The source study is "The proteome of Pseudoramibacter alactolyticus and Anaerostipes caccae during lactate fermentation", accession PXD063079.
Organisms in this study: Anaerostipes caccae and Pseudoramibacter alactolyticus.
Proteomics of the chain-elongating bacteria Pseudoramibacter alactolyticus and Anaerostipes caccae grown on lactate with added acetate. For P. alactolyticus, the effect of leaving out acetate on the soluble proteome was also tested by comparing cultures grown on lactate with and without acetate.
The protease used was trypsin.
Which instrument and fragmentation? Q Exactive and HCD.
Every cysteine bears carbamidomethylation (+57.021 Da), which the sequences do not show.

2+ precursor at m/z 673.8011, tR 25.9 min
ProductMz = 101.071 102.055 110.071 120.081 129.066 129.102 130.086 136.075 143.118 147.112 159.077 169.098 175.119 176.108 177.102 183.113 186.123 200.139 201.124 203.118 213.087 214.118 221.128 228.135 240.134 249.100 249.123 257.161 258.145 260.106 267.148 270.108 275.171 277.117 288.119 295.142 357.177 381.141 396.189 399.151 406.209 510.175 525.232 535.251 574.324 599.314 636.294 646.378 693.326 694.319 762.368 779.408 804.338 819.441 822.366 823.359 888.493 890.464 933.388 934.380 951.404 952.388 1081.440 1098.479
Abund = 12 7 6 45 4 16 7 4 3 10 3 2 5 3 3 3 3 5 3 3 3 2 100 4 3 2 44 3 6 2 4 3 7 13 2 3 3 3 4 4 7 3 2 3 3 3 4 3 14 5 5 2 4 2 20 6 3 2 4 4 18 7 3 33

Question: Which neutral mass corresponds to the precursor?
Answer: The neutral mass is 1345.588 Da, from (m/z − 1.00728) × 2.

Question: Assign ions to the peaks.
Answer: [(147.11, "y1"), (275.17, "y2"), (406.21, "y3"), (535.25, "y4"), (636.29, "y5"), (693.33, "y6"), (822.37, "y7"), (951.40, "y8"), (1098.48, "y9"), (249.12, "b2"), (396.19, "b3"), (525.23, "b4"), (129.10, "y1-H2O"), (130.09, "y1-NH3"), (257.16, "y2-H2O"), (258.15, "y2-NH3"), (933.39, "y8-H2O"), (934.38, "y8-NH3"), (1081.44, "y9-NH3"), (221.13, "a2"), (159.08, "int(GT)"), (260.11, "int(MQ)"), (267.15, "int(FF-CO)"), (270.11, "int(EGT-H2O)"), (277.12, "int(FE)"), (288.12, "int(EGT)"), (295.14, "int(FF)"), (101.07, "Q immonium"), (102.06, "E immonium"), (120.08, "F immonium")]

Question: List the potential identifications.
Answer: TFFEEGTEMQK
Conf.: high, 99%

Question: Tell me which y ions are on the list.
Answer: y1, y2, y3, y4, y5, y6, y7, y8 and y9.